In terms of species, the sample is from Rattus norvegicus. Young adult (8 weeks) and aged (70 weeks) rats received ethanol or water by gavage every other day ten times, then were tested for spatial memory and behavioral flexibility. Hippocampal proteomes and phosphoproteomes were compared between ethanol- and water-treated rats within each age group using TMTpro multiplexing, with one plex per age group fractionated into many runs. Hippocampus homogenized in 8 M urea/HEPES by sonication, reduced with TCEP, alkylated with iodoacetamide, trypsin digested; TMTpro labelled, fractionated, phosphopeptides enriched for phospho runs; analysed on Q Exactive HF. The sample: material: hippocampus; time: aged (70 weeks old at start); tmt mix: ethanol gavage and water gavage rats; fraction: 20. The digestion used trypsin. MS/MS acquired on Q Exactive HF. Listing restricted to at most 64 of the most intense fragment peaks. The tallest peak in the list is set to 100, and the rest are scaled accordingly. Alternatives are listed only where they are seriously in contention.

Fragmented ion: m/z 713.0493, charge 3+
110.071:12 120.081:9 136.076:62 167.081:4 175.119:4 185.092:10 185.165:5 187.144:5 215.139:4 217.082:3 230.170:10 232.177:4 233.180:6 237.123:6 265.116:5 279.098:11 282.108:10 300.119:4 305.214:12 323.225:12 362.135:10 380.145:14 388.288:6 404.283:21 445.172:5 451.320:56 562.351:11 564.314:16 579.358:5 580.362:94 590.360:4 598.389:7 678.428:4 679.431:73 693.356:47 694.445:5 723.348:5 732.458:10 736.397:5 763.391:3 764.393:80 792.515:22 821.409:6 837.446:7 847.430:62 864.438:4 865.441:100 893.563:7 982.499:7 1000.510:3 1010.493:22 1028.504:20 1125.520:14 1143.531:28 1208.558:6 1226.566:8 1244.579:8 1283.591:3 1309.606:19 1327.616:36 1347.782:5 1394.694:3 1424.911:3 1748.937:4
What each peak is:
- 451.320: y1 +K[+304.2071]
- 580.362: y2 +E
- 679.431: y3 +V
- 792.515: y4 +L
- 893.563: y5 +T
- 404.283: b1 +[+304.2071]-V
- 564.314: b2 +C[+57.0215]
- 693.356: b3 +E
- 764.393: b4 +A
- 865.441: b5 +T
- 1028.504: b6 +Y
- 1143.531: b7 +D
- 1244.579: b8 +T
- 562.351: y2-18
- 847.430: b5-18
- 1010.493: b6-18
- 1125.520: b7-18
- 1226.566: b8-18
- 1327.616: b9-18
- 736.397: a4
- 837.446: a5
- 1000.510: a6
- 187.144: int(TL-28)
- 215.139: int(TL)
- 217.082: int(DT)
- 237.123: int(TY-28)
- 265.116: int(TY)
- 279.098: int(YD)
- 362.135: int(TYD-18)
- 380.145: int(TYD)
- 136.076: immonium Y
- 305.214: tag ion
Candidate peptides: {"[+304.2071]-VC[+57.0215]EATYDTTLVEK[+304.2071]": "99%"}
Mods: a TMTpro tag on the N-terminus, carbamidomethylation on C2 and a TMTpro tag on K13; Monoisotopic mass: 2136.1270 Da; Precursor error: -0.4 ppm; Backbone bonds with an ion: 12 of 12; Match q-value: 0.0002; Protein: Protein tyrosine phosphatase type IVA 1 (Ptp4a1, Q78EG7); Species: Rattus norvegicus; Residues whose order the peaks leave open: none